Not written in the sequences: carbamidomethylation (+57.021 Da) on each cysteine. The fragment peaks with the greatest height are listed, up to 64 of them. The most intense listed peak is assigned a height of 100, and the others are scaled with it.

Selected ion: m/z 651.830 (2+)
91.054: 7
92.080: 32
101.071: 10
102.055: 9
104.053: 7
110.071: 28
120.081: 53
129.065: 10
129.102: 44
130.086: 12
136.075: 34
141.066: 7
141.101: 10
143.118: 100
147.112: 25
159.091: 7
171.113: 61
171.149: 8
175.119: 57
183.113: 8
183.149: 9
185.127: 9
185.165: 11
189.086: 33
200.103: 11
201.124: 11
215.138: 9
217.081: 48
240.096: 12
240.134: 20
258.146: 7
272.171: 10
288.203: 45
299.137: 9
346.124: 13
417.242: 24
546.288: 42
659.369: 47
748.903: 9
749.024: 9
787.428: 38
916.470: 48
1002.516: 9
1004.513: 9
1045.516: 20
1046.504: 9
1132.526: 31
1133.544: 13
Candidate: GLSEEQIEEIR
Confidence in the match: very high
Other candidates: none in contention
Theoretical neutral mass: 1301.6463 Da
Bond coverage: 9 of 10
Measured neutral mass: 1301.645 Da
Peptide ends: one end was not made by the enzyme
Interpreted peaks: 101.071 immonium Q | 102.055 immonium E | 143.118 a2+ | 171.113 b2+ | 175.119 y1+ | 183.113 internal LS-H2O | 189.086 internal SE-CO | 201.124 internal LS | 217.081 internal SE | 240.134 b3-H2O+ | 258.146 b3+ | 288.203 y2+ | 346.124 internal SEE | 417.242 y3+ | 546.288 y4+ | 659.369 y5+ | 787.428 y6+ | 916.470 y7+ | 1045.516 y8+

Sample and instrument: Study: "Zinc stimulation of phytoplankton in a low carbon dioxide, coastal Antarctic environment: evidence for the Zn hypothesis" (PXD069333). Shipboard incubation experiments with natural coastal Antarctic phytoplankton communities tested whether zinc, iron and vitamin B12 limit growth. Seawater was amended with iron, zinc, B12, combinations, or the iron chelator desferrioxamine B, and the biomass was analysed by metaproteomics to detect zinc and iron stress proteins. Sample details: organism: marine phytoplankton community (marine metagenome); material: seawater particulate biomass on GFF filter; setting: coastal Antarctic surface ocean, shipboard incubation; treatment: zinc. The peptides result from digestion with trypsin. The experiment used Orbitrap Fusion as its mass spectrometer.